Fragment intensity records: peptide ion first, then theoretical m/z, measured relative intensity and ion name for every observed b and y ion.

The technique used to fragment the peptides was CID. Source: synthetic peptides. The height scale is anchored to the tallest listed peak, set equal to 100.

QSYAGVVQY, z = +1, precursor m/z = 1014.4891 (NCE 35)
310.140	9	y2
379.161	6	b3
409.208	26	y3
450.198	15	b4
507.220	4	b5
508.277	4	y4
565.298	21	y5
606.288	64	b6
636.335	38	y6
705.357	85	b7
799.398	45	y7
833.415	100	b8
886.430	4	y8

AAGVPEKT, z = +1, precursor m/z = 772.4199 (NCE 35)
248.160	6	y2
299.171	2	b4
377.203	2	y3
474.256	100	y4
525.267	4	b6
573.324	2	y5
630.346	9	y6
653.362	8	b7

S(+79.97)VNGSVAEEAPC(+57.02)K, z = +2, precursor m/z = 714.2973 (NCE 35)
267.074	3	b2
307.143	10	y2
381.117	4	b3
402.681	1	y7++
404.196	100	y3
438.138	7	b4
452.216	1	y8++
475.233	50	y4
495.732	1	y9++
524.242	2	y10++
525.170	4	b5
581.264	25	y11++
604.276	28	y5
624.239	6	b6
630.798	3	y12++
695.276	7	b7
733.319	30	y6
804.356	65	y7
824.319	3	b8
903.424	23	y8
953.361	7	b9
990.456	10	y9
1024.398	12	b10
1047.478	25	y10
1121.451	1	b11
1161.521	12	y11
1281.482	5	b12

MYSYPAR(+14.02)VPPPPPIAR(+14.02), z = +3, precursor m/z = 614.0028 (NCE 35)
284.184	1	y5++
295.111	10	b2
332.711	8	y6++
381.237	6	y7++
382.143	5	b3
429.763	100	y8++
442.210	2	b7++
470.309	2	y4
479.298	2	y9++
491.744	10	b8++
540.271	17	b9++
545.206	3	b4
564.356	1	y10++
567.361	7	y5
588.797	5	b10++
599.875	3	y11++
637.324	8	b11++
648.401	30	y12++
664.414	10	y6
685.850	1	b12++
713.296	1	b6
729.933	7	y13++
761.467	14	y7
773.449	90	y14++
854.980	13	y15++
858.520	15	y8
982.482	33	b8
1079.534	1	b9

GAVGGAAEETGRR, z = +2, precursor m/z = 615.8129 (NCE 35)
175.119	9	y1
228.134	5	b3
285.156	11	b4
331.220	16	y2
342.177	9	b5
374.191	7	y6++
388.242	5	y3
409.709	7	y7++
413.214	29	b6
445.228	23	y8++
473.739	30	y9++
484.251	23	b7
489.289	100	y4
502.249	88	y10++
528.757	5	b12++
551.784	88	y11++
587.302	23	y12++
742.337	23	b9
747.374	14	y6
818.411	16	y7
843.384	9	b10
889.449	5	y8
900.406	4	b11
946.470	14	y9
1003.492	21	y10
1056.507	84	b12
1102.560	14	y11